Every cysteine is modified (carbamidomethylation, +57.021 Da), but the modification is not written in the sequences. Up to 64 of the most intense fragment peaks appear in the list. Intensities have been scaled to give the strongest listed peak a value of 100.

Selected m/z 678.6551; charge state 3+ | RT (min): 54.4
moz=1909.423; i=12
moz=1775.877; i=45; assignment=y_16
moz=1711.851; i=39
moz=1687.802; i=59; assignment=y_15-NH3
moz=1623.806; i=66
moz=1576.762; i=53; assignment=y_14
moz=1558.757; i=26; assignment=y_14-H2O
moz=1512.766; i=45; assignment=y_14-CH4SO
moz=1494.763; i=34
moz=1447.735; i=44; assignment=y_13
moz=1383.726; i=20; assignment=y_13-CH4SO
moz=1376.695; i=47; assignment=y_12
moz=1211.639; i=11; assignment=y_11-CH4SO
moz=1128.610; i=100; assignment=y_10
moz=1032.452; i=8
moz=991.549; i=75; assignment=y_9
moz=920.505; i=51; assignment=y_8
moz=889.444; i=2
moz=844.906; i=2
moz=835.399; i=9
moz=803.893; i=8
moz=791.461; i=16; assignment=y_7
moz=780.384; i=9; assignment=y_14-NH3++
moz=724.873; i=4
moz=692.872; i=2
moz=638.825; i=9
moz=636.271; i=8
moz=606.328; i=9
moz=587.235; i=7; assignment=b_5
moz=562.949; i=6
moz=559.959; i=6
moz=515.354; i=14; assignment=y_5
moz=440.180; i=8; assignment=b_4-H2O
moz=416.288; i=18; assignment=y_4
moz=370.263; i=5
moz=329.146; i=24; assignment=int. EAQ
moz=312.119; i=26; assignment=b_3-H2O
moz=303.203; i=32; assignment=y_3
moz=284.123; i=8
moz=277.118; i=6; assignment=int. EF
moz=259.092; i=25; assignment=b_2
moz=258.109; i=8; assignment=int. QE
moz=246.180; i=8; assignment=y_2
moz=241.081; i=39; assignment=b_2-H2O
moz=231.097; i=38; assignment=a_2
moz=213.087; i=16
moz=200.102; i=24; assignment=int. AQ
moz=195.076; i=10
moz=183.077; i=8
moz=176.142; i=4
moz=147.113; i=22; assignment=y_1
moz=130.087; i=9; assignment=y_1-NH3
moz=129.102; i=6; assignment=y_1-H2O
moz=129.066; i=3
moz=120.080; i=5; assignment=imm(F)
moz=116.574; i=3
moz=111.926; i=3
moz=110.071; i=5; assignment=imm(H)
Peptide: EEAQEATM(ox)HAEFEVLGVK - near certain, 99%
Modifications: oxidation on M8
Elemental formula: C87H136N22O32S
Calculated mass: 2032.9412 Da
Precursor mass error: +1.1 ppm
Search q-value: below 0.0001

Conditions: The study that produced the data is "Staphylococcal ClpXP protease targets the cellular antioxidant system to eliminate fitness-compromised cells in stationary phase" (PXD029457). The sample material stems from Staphylococcus aureus. The study asks how Staphylococcus aureus maintains population fitness in stationary phase after growth with excess glucose, proposing that acetate-induced protein damage triggers ClpXP-dependent cell death by degrading antioxidant capacity. Proteomes of a clpP mutant and wild type were compared in stationary phase, with three biological replicates per group. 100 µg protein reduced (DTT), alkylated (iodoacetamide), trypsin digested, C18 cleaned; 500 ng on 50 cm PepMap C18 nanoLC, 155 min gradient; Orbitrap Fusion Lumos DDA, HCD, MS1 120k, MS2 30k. Proteolysis: trypsin. What were the spectra measured on? Orbitrap Fusion Lumos.